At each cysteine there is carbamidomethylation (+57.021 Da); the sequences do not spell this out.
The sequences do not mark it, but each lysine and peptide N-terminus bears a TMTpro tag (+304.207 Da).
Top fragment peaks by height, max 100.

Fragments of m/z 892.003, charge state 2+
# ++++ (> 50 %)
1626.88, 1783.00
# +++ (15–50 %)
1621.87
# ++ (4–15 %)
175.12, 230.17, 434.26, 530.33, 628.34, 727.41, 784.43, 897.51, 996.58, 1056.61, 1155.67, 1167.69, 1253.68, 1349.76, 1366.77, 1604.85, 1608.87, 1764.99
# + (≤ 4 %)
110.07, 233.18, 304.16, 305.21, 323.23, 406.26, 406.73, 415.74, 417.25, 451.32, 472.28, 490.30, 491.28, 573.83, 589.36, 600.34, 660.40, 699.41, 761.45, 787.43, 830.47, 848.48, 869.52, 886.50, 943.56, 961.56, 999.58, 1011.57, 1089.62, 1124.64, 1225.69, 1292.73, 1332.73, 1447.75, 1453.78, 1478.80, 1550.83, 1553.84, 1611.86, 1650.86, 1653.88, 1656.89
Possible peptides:
* EGHVGLVQELLER: very high, 99%
Modified residues: only the fixed ones
Calculated monoisotopic mass: 1781.9960 Da
Share of listed intensity explained: 60%
From protein: Ankyrin-2-like (LOC103054005, A0A9F2QYI6)
Protein's organism: Python bivittatus
Observed mass: 1781.991 Da
Assignments:
175.12  y1
304.16  y2
417.25  y3
530.33  y4
787.43  y6
886.50  y7
999.58  y8
1056.61  y9
1155.67  y10
1292.73  y11
1349.76  y12
434.26  b1
491.28  b2
628.34  b3
727.41  b4
784.43  b5
897.51  b6
996.58  b7
1124.64  b8
1253.68  b9
1366.77  b10
1332.73  y12-NH3
406.26  a1
600.34  a3
699.41  a4
869.52  a6
1225.69  a9
1783.00  p
110.07  imm. H
305.21  whole tag

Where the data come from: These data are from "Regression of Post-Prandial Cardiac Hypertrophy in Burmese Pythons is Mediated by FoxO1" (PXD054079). organism=Python bivittatus. Sample details: material: heart ventricle tissue; mixed: pooled feeding timepoints (TMT multiplex). Proteins were proteolysed with trypsin. The instrument was Q Exactive HF-X. Fragment m/z values are singly charged equivalents where a charge could be assigned, and as recorded otherwise.